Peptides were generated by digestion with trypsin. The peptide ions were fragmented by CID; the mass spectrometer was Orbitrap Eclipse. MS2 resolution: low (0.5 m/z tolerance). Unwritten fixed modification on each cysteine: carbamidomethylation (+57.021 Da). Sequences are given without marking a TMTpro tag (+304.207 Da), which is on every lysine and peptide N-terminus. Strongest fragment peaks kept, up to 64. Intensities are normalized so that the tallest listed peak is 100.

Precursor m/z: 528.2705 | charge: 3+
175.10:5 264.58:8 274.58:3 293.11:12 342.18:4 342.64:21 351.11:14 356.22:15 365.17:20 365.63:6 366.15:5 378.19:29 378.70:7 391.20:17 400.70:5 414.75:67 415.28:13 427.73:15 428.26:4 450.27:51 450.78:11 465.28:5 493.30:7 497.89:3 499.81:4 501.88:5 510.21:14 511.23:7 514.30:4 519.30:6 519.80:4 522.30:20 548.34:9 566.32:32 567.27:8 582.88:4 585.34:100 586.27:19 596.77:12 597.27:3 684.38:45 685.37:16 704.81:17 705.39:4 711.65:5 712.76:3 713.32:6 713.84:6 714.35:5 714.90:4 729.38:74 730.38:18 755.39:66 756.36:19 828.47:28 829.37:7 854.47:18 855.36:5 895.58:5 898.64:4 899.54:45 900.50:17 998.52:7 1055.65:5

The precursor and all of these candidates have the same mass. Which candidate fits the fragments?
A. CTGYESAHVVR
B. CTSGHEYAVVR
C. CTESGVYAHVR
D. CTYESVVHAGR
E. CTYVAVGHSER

Answer E: CTYVAVGHSER. A count of matched b and y ions gives 6 for A, 5 for B, 5 for C, 7 for D and 20 for E.

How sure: very strong, 99%
Matched peaks: {"175.10": "y1", "264.58": "y4²⁺", "293.11": "y5²⁺", "342.64": "y6²⁺", "365.17": "b3²⁺", "378.19": "y7²⁺", "391.20": "y3", "414.75": "b4²⁺", "427.73": "y8²⁺", "450.27": "b5²⁺", "465.28": "b1", "499.81": "b6²⁺", "510.21": "y4-H2O", "519.30": "b7-H2O²⁺", "522.30": "precursor-H2O³⁺", "548.34": "b2-H2O", "566.32": "b2", "585.34": "y5", "586.27": "y5 iso1", "596.77": "b8²⁺", "684.38": "y6", "685.37": "y6 iso1", "704.81": "b10²⁺", "729.38": "b3", "730.38": "b3 iso1", "755.39": "y7", "756.36": "y7 iso1", "828.47": "b4", "829.37": "b4 iso1", "854.47": "y8", "855.36": "y8 iso1", "899.54": "b5", "900.50": "b5 iso1", "998.52": "b6", "1055.65": "b7"}